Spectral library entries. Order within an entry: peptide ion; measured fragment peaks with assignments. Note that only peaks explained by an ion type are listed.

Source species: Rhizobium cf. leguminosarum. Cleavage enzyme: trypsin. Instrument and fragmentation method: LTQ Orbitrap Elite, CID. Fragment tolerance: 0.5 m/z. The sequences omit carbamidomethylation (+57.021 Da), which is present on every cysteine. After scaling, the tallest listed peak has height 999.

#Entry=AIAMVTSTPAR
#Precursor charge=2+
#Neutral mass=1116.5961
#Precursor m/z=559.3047
m/z: 934.46 | I: 95 "y9 iso1"; m/z: 933.53 | I: 288 "y9"; m/z: 863.44 | I: 48 "y8 iso1"; m/z: 862.40 | I: 177 "y8"; m/z: 776.37 | I: 63 "b8 iso1"; m/z: 775.29 | I: 174 "b8"; m/z: 758.33 | I: 42 "b8-H2O iso1"; m/z: 757.30 | I: 152 "b8-H2O";
m/z: 732.39 | I: 111 "y7 iso1"; m/z: 731.37 | I: 493 "y7"; m/z: 675.28 | I: 41 "b7 iso1"; m/z: 674.29 | I: 109 "b7"; m/z: 657.31 | I: 25 "b7-H2O iso1"; m/z: 656.32 | I: 121 "b7-H2O"; m/z: 633.26 | I: 206 "y6 iso1"; m/z: 632.33 | I: 999 "y6";
m/z: 588.21 | I: 44 "b6 iso1"; m/z: 587.22 | I: 167 "b6"; m/z: 569.27 | I: 72 "b6-H2O"; m/z: 550.10 | I: 308 "precursor-H2O^2+"; m/z: 532.20 | I: 89 "y5 iso1"; m/z: 531.19 | I: 299 "y5"; m/z: 487.18 | I: 85 "b5 iso1"; m/z: 486.18 | I: 540 "b5";
m/z: 467.19 | I: 131 "y9^2+"; m/z: 458.18 | I: 141 "a5 or y9-H2O^2+"; m/z: 445.17 | I: 115 "y4 iso1"; m/z: 444.22 | I: 389 "y4"; m/z: 426.08 | I: 19 "y4-H2O"; m/z: 387.15 | I: 153 "b4"; m/z: 359.05 | I: 61 "a4"; m/z: 343.04 | I: 400 "y3";
m/z: 256.02 | I: 158 "b3"; m/z: 185.00 | I: 58 "b2"; m/z: 175.00 | I: 39 "y1"
//
Estimated probability: 99%

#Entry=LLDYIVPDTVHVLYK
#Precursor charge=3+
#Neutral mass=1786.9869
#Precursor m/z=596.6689
m/z: 1170.52 | I: 29 "y10"; m/z: 1072.37 | I: 83 "y9 iso1"; m/z: 1071.39 | I: 196 "y9"; m/z: 838.04 | I: 104 "y14^2+"; m/z: 781.29 | I: 999 "y13^2+"; m/z: 723.75 | I: 254 "y12^2+"; m/z: 717.26 | I: 41 "b6"; m/z: 659.12 | I: 39 "y5";
m/z: 642.25 | I: 162 "y11^2+"; m/z: 618.17 | I: 39 "b5"; m/z: 585.66 | I: 266 "y10^2+"; m/z: 536.10 | I: 230 "y9^2+"; m/z: 341.93 | I: 98 "b3"; m/z: 198.85 | I: 127 "a2"
//
Estimated probability: 99%